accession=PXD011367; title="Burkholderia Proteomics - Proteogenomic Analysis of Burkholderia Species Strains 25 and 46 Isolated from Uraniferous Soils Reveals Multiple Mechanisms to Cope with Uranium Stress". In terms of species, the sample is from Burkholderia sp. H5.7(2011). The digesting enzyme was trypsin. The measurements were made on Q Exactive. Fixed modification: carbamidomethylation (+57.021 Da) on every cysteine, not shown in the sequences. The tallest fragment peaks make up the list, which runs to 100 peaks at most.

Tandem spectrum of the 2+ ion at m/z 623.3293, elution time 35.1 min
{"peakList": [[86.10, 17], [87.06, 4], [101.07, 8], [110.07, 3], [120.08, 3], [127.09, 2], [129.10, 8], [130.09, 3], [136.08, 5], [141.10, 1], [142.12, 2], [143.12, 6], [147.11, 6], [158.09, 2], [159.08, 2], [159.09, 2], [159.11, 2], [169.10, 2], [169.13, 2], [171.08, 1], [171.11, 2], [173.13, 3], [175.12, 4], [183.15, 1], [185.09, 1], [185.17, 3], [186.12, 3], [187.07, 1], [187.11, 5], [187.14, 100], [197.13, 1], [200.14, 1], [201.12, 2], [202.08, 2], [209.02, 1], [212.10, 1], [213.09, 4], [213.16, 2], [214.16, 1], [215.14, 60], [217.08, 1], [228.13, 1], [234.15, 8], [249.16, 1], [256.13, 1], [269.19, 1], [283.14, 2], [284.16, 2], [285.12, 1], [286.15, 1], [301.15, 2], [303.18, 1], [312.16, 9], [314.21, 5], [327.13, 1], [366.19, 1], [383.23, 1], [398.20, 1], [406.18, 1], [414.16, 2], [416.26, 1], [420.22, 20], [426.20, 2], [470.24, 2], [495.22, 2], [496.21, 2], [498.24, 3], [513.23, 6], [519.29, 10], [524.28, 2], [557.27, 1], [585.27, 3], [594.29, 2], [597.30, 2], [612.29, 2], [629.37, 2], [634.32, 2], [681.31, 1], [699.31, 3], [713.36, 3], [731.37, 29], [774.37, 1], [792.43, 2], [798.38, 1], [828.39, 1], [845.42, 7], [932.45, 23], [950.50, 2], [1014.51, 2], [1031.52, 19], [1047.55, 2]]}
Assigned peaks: [(147.11, "y1"), (234.15, "y2"), (420.22, "y3"), (519.29, "y4"), (634.32, "y5"), (731.37, "y6"), (366.19, "y6++"), (845.42, "y7"), (932.45, "y8"), (1031.52, "y9"), (215.14, "b2"), (314.21, "b3"), (129.10, "y1-H2O"), (130.09, "y1-NH3"), (713.36, "y6-H2O"), (828.39, "y7-NH3"), (197.13, "b2-H2O"), (383.23, "b4-H2O"), (187.14, "a2"), (159.11, "int(VS-CO)"), (169.10, "int(VS-H2O)"), (185.09, "int(PD-CO)"), (185.17, "int(LV-CO)"), (187.11, "int(VS)"), (202.08, "int(SN)"), (212.10, "int(NP)"), (213.09, "int(PD)"), (213.16, "int(LV)"), (283.14, "int(VSN-H2O)"), (286.15, "int(VW)"), (301.15, "int(VSN)"), (312.16, "int(PDV)"), (327.13, "int(NPD)"), (398.20, "int(VSNP)"), (414.16, "int(SNPD)"), (426.20, "int(NPDV)"), (498.24, "int(PDVW)"), (585.27, "int(PDVWS)"), (86.10, "immonium L/I"), (87.06, "immonium N"), (159.09, "immonium W")]
Shortlist:
1. TLVSNPDVWSK (confidence 0.99)
PTMs: none
Chemical formula: C56H88N14O18
Precursor error: +3.2 ppm
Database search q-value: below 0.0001
Observed mass: 1244.644 Da